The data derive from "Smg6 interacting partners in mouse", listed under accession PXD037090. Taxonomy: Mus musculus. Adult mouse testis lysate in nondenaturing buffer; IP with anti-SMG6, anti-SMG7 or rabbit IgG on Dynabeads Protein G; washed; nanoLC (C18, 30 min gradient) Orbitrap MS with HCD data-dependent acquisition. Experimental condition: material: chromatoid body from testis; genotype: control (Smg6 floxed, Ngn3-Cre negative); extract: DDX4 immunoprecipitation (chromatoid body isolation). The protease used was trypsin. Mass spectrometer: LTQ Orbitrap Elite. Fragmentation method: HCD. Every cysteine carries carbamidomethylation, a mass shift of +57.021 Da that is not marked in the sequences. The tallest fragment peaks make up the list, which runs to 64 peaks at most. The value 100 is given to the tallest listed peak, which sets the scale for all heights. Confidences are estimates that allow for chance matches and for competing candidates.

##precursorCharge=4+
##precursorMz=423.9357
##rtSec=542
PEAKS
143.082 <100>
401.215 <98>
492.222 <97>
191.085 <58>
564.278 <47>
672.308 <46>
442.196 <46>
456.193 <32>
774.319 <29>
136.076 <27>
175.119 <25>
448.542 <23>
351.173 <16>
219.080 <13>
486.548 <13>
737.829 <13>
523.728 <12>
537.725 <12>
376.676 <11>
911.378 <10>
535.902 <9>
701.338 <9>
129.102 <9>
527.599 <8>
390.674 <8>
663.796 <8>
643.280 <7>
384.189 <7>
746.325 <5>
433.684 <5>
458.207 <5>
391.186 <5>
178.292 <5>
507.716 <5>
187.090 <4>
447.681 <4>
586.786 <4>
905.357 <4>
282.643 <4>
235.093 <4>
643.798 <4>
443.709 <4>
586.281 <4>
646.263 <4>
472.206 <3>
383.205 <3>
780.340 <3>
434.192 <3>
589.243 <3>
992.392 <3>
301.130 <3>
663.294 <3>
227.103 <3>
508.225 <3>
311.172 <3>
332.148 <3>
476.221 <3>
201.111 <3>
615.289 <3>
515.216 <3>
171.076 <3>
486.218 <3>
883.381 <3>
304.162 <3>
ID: SMMGDREGQHYPER
Conf.: secure, 99%
Calculated monoisotopic mass: 1691.7144 Da | Share of listed intensity explained: 58% | Bond coverage: 11 of 13 | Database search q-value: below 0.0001 | Organism: Mus musculus | Measured neutral mass: 1691.714 Da | Residues the ladder does not order: R6-E7, G8-Q9
Peak annotations:
- y3+, 401.22
- y12+++, 492.22
- a2+, 191.09
- y4+, 564.28
- y11++, 672.31
- immonium Y, 136.08
- y1+, 175.12
- y11+++, 448.54
- y5++, 351.17
- b2+, 219.08
- y12++, 737.83
- y13+++, 535.90
- y5+, 701.34
- y11-NH3++, 663.80
- y3-NH3+, 384.19
- y9++ 13C, 586.79
- y4++, 282.64
- y10++, 643.80
- y7++, 443.71
- y9++, 586.28
- y3-H2O+, 383.21
- b9+, 992.39
- int HY, 301.13
- int PE, 227.10
- y3++, 201.11
- y2+, 304.16